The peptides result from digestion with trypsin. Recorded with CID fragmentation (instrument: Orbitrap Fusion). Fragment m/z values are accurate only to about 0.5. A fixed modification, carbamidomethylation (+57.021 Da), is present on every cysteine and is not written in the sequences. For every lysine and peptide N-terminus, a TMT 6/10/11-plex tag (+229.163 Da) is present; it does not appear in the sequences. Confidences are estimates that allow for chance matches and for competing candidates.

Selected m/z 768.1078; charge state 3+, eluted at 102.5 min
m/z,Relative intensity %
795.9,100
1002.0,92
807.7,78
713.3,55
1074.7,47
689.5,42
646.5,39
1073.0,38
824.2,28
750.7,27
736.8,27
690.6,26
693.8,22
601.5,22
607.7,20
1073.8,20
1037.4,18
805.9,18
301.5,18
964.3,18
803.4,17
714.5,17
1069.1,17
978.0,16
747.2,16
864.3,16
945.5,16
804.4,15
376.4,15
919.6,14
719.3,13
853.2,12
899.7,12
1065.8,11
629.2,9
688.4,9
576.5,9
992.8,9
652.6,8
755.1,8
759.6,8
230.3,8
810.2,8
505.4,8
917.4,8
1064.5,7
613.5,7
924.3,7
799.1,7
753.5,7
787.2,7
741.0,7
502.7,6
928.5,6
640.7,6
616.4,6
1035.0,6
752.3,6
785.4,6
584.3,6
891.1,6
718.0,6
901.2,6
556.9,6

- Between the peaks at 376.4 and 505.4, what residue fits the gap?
  Difference 129.0, in line with glutamate (E) (residue mass 129.0).

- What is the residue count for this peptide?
  15 residues long.

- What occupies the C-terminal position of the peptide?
  K = lysine.

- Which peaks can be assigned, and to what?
  y1 (376.4), y2 (505.4), y3 (576.5), b8 2+ (629.2), y4 (689.5), b9 2+ (693.8), b5 (713.3), b10-H2O 2+ (741.0), y10 2+ (795.9), b11 2+ (807.7), y11 2+ (853.2), b12 2+ (864.3), b13 2+ or y6-H2O (899.7), b14 2+ (964.3), y14-H2O 2+ (992.8), y14 2+ (1002.0)

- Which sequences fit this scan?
  APSIDGKEELDLAEK
P(correct): 99%
Runners-up: n/a

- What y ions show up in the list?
  y1, y2, y3, y4, y10, y11 and y14.

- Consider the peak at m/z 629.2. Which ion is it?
  The peak at m/z 629.2 is assigned to b8 2+, which represents the first 8 residues (APSIDGKE), charge 2+.